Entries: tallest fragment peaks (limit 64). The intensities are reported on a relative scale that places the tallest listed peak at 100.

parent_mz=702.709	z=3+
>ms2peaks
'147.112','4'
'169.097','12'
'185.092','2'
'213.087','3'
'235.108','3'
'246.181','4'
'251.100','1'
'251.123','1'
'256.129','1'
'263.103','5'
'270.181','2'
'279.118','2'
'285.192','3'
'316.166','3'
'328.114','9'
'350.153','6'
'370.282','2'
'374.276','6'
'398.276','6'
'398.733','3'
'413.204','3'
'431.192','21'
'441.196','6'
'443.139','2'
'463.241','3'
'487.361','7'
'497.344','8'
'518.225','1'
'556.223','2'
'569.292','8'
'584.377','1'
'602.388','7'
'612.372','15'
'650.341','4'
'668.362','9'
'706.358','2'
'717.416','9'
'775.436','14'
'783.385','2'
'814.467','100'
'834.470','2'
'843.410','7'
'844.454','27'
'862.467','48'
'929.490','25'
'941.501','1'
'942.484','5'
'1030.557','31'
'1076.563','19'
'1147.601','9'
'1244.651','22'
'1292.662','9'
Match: KGVIVDYSPAFDPDDLKVK (99%)
Modifications: none; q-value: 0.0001; Protein match: Putative electron transfer flavoprotein, subunit alpha (etfA, A0A060HFD4); Measured neutral mass: 2105.105 Da
Annotated peaks: 147.112 y(1); 246.181 y(2); 374.276 y(3); 487.361 y(4); 602.388 y(5); 717.416 y(6); 814.467 y(7); 929.490 y(8); 1076.563 y(9); 1147.601 y(10); 1244.651 y(11); 285.192 b(3); 398.276 b(4); 497.344 b(5); 612.372 b(6); 775.436 b(7); 862.467 b(8); 1030.557 b(10); 1292.662 b(12); 584.377 y(5)-H2O; 398.733 y(7)-H2O²⁺; 169.097 b(2)-NH3; 844.454 b(8)-H2O; 941.501 b(9)-H2O; 370.282 a(4); 834.470 a(8); 185.092 SP internal; 213.087 DP internal; 235.108 FD-CO internal; 251.100 YS internal; 256.129 SPA internal; 263.103 FD internal; 270.181 GVI internal; 316.166 PAF internal; 328.114 DPD internal; 431.192 PAFD internal; 441.196 PDDL internal; 443.139 DPDD internal; 569.292 PDDLK internal; 668.362 PDDLKV internal

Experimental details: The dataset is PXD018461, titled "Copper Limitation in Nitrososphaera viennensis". This sample is of Nitrososphaera viennensis EN76 origin. Experimental condition: strain: EN76; material: cells; treatment: copper limitation (TETA chelator); time: 13 days; extract: TRIzol protein extract. enzyme=trypsin. Source instrument: Q Exactive Plus. Charge deconvolution was applied to those fragments whose charge was readable.